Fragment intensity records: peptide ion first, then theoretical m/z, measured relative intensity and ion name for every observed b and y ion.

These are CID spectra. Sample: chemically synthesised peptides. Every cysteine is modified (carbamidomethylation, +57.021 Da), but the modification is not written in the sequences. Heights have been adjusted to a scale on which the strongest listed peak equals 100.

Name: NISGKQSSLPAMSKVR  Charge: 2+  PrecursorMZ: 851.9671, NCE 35
m/z = 274.187 rel = 1 id = y2
m/z = 315.166 rel = 2 id = b3
m/z = 372.188 rel = 1 id = b4
m/z = 402.282 rel = 3 id = y3
m/z = 451.268 rel = 1 id = y8²⁺
m/z = 458.248 rel = 1 id = b9²⁺
m/z = 489.314 rel = 8 id = y4
m/z = 500.283 rel = 5 id = b5
m/z = 538.300 rel = 1 id = y10²⁺
m/z = 542.293 rel = 1 id = b11²⁺
m/z = 602.329 rel = 3 id = y11²⁺
m/z = 620.355 rel = 5 id = y5
m/z = 628.341 rel = 12 id = b6
m/z = 651.330 rel = 1 id = b13²⁺
m/z = 666.377 rel = 9 id = y12²⁺
m/z = 691.392 rel = 4 id = y6
m/z = 694.888 rel = 16 id = y13²⁺
m/z = 715.373 rel = 5 id = b7
m/z = 715.377 rel = 5 id = b14²⁺
m/z = 738.404 rel = 66 id = y14²⁺
m/z = 764.911 rel = 1 id = b15²⁺
m/z = 788.445 rel = 100 id = y7
m/z = 794.946 rel = 6 id = y15²⁺
m/z = 802.405 rel = 5 id = b8
m/z = 901.529 rel = 20 id = y8
m/z = 915.489 rel = 16 id = b9
m/z = 988.561 rel = 29 id = y9
m/z = 1012.542 rel = 1 id = b10
m/z = 1075.593 rel = 59 id = y10
m/z = 1083.579 rel = 1 id = b11
m/z = 1203.651 rel = 56 id = y11
m/z = 1214.620 rel = 4 id = b12
m/z = 1301.652 rel = 2 id = b13
m/z = 1331.746 rel = 2 id = y12
m/z = 1388.768 rel = 7 id = y13
m/z = 1429.747 rel = 2 id = b14
m/z = 1475.800 rel = 8 id = y14
m/z = 1528.815 rel = 4 id = b15

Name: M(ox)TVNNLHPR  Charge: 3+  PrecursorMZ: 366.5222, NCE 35
m/z = 175.119 rel = 3 id = y1
m/z = 205.119 rel = 6 id = y3²⁺
m/z = 249.090 rel = 15 id = b2
m/z = 261.661 rel = 6 id = y4²⁺
m/z = 272.172 rel = 27 id = y2
m/z = 318.682 rel = 19 id = y5²⁺
m/z = 348.159 rel = 10 id = b3
m/z = 409.231 rel = 25 id = y3
m/z = 413.697 rel = 5 id = b7²⁺
m/z = 425.238 rel = 100 id = y7²⁺
m/z = 462.202 rel = 5 id = b4
m/z = 462.224 rel = 5 id = b8²⁺
m/z = 475.762 rel = 33 id = y8²⁺
m/z = 522.315 rel = 3 id = y4
m/z = 576.245 rel = 4 id = b5
m/z = 636.358 rel = 1 id = y5
m/z = 689.329 rel = 4 id = b6
m/z = 750.401 rel = 1 id = y6
m/z = 826.388 rel = 1 id = b7
m/z = 849.469 rel = 1 id = y7

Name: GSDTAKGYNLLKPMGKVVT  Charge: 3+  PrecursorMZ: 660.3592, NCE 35
m/z = 219.134 rel = 5 id = y2
m/z = 252.163 rel = 1 id = y5²⁺
m/z = 260.088 rel = 1 id = b3
m/z = 309.148 rel = 1 id = b7²⁺
m/z = 318.202 rel = 1 id = y3
m/z = 361.135 rel = 3 id = b4
m/z = 366.210 rel = 7 id = y7²⁺
m/z = 390.680 rel = 1 id = b8²⁺
m/z = 430.257 rel = 11 id = y8²⁺
m/z = 432.173 rel = 8 id = b5
m/z = 446.297 rel = 2 id = y4
m/z = 447.701 rel = 4 id = b9²⁺
m/z = 486.799 rel = 6 id = y9²⁺
m/z = 503.319 rel = 4 id = y5
m/z = 504.243 rel = 12 id = b10²⁺
m/z = 543.341 rel = 8 id = y10²⁺
m/z = 560.267 rel = 9 id = b6
m/z = 560.785 rel = 9 id = b11²⁺
m/z = 600.363 rel = 8 id = y11²⁺
m/z = 617.289 rel = 6 id = b7
m/z = 624.833 rel = 7 id = b12²⁺
m/z = 634.359 rel = 5 id = y6
m/z = 673.359 rel = 4 id = b13²⁺
m/z = 710.405 rel = 17 id = y13²⁺
m/z = 731.412 rel = 100 id = y7
m/z = 738.879 rel = 4 id = b14²⁺
m/z = 767.390 rel = 6 id = b15²⁺
m/z = 774.453 rel = 19 id = y14²⁺
m/z = 780.352 rel = 5 id = b8
m/z = 809.971 rel = 14 id = y15²⁺
m/z = 831.438 rel = 86 id = b16²⁺
m/z = 859.507 rel = 21 id = y8
m/z = 860.495 rel = 14 id = y16²⁺
m/z = 880.972 rel = 90 id = b17²⁺
m/z = 894.395 rel = 15 id = b9
m/z = 918.008 rel = 6 id = y17²⁺
m/z = 930.506 rel = 27 id = b18²⁺
m/z = 961.524 rel = 1 id = y18²⁺
m/z = 972.591 rel = 4 id = y9
m/z = 1007.479 rel = 24 id = b10
m/z = 1085.675 rel = 2 id = y10
m/z = 1120.563 rel = 56 id = b11
m/z = 1199.718 rel = 1 id = y11
m/z = 1248.658 rel = 8 id = b12
m/z = 1345.711 rel = 1 id = b13

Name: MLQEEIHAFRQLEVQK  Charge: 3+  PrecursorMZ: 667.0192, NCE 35
m/z = 245.132 rel = 4 id = b2
m/z = 252.145 rel = 1 id = y4²⁺
m/z = 275.171 rel = 2 id = y2
m/z = 308.687 rel = 1 id = y5²⁺
m/z = 373.190 rel = 3 id = b3
m/z = 374.240 rel = 5 id = y3
m/z = 441.213 rel = 1 id = b7²⁺
m/z = 502.233 rel = 2 id = b4
m/z = 503.282 rel = 3 id = y4
m/z = 524.301 rel = 6 id = y8²⁺
m/z = 550.266 rel = 2 id = b9²⁺
m/z = 559.819 rel = 12 id = y9²⁺
m/z = 616.366 rel = 3 id = y5
m/z = 628.316 rel = 21 id = b10²⁺
m/z = 628.349 rel = 21 id = y10²⁺
m/z = 631.276 rel = 7 id = b5
m/z = 684.891 rel = 7 id = y11²⁺
m/z = 744.360 rel = 5 id = b6
m/z = 744.425 rel = 5 id = y6
m/z = 749.412 rel = 18 id = y12²⁺
m/z = 813.934 rel = 64 id = y13²⁺
m/z = 862.943 rel = 14 id = b14²⁺
m/z = 877.963 rel = 100 id = y14²⁺
m/z = 881.419 rel = 4 id = b7
m/z = 900.526 rel = 1 id = y7
m/z = 926.972 rel = 7 id = b15²⁺
m/z = 934.505 rel = 25 id = y15²⁺
m/z = 952.456 rel = 2 id = b8
m/z = 1047.595 rel = 1 id = y8
m/z = 1099.524 rel = 1 id = b9
m/z = 1118.632 rel = 1 id = y9
m/z = 1255.625 rel = 1 id = b10
m/z = 1497.817 rel = 1 id = y12

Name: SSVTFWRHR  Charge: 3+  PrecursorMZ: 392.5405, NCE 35
m/z = 175.071 rel = 10 id = b2
m/z = 175.119 rel = 10 id = y1
m/z = 234.643 rel = 1 id = y3²⁺
m/z = 274.140 rel = 1 id = b3
m/z = 312.178 rel = 1 id = y2
m/z = 327.683 rel = 1 id = y4²⁺
m/z = 375.187 rel = 1 id = b4
m/z = 401.217 rel = 5 id = y5²⁺
m/z = 451.741 rel = 47 id = y6²⁺
m/z = 468.279 rel = 1 id = y3
m/z = 501.251 rel = 100 id = b8²⁺
m/z = 501.275 rel = 100 id = y7²⁺
m/z = 522.256 rel = 1 id = b5
m/z = 544.791 rel = 9 id = y8²⁺
m/z = 654.358 rel = 1 id = y4
m/z = 708.335 rel = 1 id = b6
m/z = 864.436 rel = 1 id = b7

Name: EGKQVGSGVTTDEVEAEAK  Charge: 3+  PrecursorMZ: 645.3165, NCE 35
m/z = 187.071 rel = 2 id = b2
m/z = 218.150 rel = 11 id = y2
m/z = 222.116 rel = 2 id = b4²⁺
m/z = 274.140 rel = 5 id = y5²⁺
m/z = 300.161 rel = 12 id = b6²⁺
m/z = 315.166 rel = 9 id = b3
m/z = 323.674 rel = 6 id = y6²⁺
m/z = 347.193 rel = 14 id = y3
m/z = 372.188 rel = 9 id = b8²⁺
m/z = 388.195 rel = 7 id = y7²⁺
m/z = 418.230 rel = 26 id = y4
m/z = 421.722 rel = 16 id = b9²⁺
m/z = 443.225 rel = 20 id = b4
m/z = 445.709 rel = 18 id = y8²⁺
m/z = 472.246 rel = 27 id = b10²⁺
m/z = 496.233 rel = 28 id = y9²⁺
m/z = 522.770 rel = 28 id = b11²⁺
m/z = 542.293 rel = 31 id = b5
m/z = 547.272 rel = 100 id = y5
m/z = 580.283 rel = 48 id = b12²⁺
m/z = 596.291 rel = 42 id = y11²⁺
m/z = 599.315 rel = 59 id = b6
m/z = 624.801 rel = 83 id = y12²⁺
m/z = 646.341 rel = 2 id = y6
m/z = 668.317 rel = 32 id = y13²⁺
m/z = 686.347 rel = 18 id = b7
m/z = 694.339 rel = 24 id = b14²⁺
m/z = 696.828 rel = 30 id = y14²⁺
m/z = 743.368 rel = 25 id = b8
m/z = 746.362 rel = 24 id = y15²⁺
m/z = 758.860 rel = 30 id = b15²⁺
m/z = 775.383 rel = 65 id = y7
m/z = 794.378 rel = 53 id = b16²⁺
m/z = 810.392 rel = 16 id = y16²⁺
m/z = 842.437 rel = 58 id = b9
m/z = 858.900 rel = 68 id = b17²⁺
m/z = 890.410 rel = 69 id = y8
m/z = 902.950 rel = 31 id = y18²⁺
m/z = 943.484 rel = 21 id = b10
m/z = 991.458 rel = 56 id = y9
m/z = 1044.532 rel = 6 id = b11
m/z = 1092.505 rel = 54 id = y10
m/z = 1191.574 rel = 6 id = y11
m/z = 1248.595 rel = 3 id = y12
m/z = 1335.627 rel = 1 id = y13
m/z = 1491.717 rel = 1 id = y15

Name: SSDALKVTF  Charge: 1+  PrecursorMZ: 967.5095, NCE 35
m/z = 290.098 rel = 2 id = b3
m/z = 361.135 rel = 4 id = b4
m/z = 474.219 rel = 27 id = b5
m/z = 494.297 rel = 8 id = y4
m/z = 602.314 rel = 13 id = b6
m/z = 607.381 rel = 3 id = y5
m/z = 678.419 rel = 6 id = y6
m/z = 701.383 rel = 100 id = b7
m/z = 793.445 rel = 2 id = y7
m/z = 802.430 rel = 42 id = b8